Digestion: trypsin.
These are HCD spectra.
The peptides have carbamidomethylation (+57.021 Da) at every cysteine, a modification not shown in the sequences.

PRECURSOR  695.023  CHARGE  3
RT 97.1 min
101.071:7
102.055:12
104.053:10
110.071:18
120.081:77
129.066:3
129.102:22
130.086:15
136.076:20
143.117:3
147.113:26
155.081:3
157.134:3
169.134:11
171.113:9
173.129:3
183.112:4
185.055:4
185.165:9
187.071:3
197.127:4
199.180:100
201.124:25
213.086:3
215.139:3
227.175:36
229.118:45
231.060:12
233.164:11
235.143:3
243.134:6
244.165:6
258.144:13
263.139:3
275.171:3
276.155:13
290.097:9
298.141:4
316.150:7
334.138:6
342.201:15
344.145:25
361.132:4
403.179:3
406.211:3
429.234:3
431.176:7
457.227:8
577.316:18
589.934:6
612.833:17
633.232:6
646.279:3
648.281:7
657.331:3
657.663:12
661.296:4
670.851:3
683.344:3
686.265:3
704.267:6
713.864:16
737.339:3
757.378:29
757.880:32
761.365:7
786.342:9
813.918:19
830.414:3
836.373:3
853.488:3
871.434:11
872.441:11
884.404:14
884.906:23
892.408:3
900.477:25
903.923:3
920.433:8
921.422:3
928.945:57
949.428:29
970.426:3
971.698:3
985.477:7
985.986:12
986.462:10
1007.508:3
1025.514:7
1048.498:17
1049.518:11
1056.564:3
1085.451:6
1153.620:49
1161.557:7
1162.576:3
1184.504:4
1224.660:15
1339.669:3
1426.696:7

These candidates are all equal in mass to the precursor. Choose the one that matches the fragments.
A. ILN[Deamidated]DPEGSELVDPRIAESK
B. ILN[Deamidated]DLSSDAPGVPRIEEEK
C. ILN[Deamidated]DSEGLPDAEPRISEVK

Answer: B (ILN[Deamidated]DLSSDAPGVPRIEEEK). The counts of b and y ions that match are 8 for A, 18 for B and 8 for C.

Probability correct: 99%
Annotated peaks: 147.113 y1+; 276.155 y2+; 900.477 y7+; 1056.564 y9+; 1153.620 y10+; 577.316 y10++; 1224.660 y11+; 612.833 y11++; 1339.669 y12+; 713.864 y13++; 757.378 y14++; 813.918 y15++; 871.434 y16++; 928.945 y17++; 985.477 y18++; 657.331 y18+++; 227.175 b2+; 342.201 b3+; 457.227 b4+; 129.102 y1-H2O+; 130.086 y1-NH3+; 258.144 y2-H2O+; 920.433 y17-NH3++; 199.180 a2+; 429.234 a4+; 155.081 int PG; 169.134 int VP-CO; 173.129 int LS-CO; 183.112 int LS-H2O; 187.071 int DA; 197.127 int VP; 201.124 int LS; 215.139 int IE-CO; 229.118 int LN[Deamidated]; 231.060 int N[Deamidated]D; 243.134 int IE; 290.097 int SSD; 298.141 int DLS-H2O; 316.150 int DLS; 344.145 int LN[Deamidated]D; 361.132 int SSDA; 403.179 int DLSS; 431.176 int N[Deamidated]DLS; 102.055 Imm-E; 757.880 y14++ M+1; 985.986 y18++ M+1